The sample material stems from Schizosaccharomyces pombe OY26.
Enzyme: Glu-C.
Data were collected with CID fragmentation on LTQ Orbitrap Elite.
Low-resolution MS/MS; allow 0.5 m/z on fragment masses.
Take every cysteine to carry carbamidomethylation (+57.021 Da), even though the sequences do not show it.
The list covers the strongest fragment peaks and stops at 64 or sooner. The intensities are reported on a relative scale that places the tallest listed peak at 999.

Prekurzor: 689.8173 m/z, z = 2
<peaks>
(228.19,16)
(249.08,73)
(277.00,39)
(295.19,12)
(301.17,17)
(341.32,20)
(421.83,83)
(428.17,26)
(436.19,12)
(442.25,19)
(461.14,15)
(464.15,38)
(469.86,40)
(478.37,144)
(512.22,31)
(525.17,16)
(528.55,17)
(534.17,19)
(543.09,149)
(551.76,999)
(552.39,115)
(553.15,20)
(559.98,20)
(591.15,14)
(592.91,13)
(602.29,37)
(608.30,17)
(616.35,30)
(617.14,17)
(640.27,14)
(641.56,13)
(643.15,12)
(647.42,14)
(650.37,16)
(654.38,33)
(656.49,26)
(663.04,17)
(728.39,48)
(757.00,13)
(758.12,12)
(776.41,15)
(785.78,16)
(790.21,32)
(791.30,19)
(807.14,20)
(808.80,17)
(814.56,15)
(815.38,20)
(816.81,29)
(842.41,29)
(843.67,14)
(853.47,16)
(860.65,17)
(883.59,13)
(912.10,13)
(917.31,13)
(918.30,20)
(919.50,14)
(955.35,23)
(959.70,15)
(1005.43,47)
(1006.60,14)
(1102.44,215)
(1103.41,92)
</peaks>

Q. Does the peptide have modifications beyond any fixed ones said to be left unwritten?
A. No modifications to list.

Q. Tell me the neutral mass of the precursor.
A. Neutral mass: 1377.620 Da; formula: (m/z − 1.00728) × 2.

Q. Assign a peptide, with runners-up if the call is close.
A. YLPSQDYHNLE
Match confidence: almost certain
Competing matches: none

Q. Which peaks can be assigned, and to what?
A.
y9^2	551.76
y9	1102.44
y9-H2O^2 or y9-NH3^2	543.09
y9 M+1	1103.41
a2	249.08
y8	1005.43
b2	277.00
y6	790.21
y4	512.22
b10^2	616.35
y6 M+1	791.30
y8 M+1	1006.60

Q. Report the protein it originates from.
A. Sad1-interacting factor 1 (sif1, O74843), residues 81 to 91.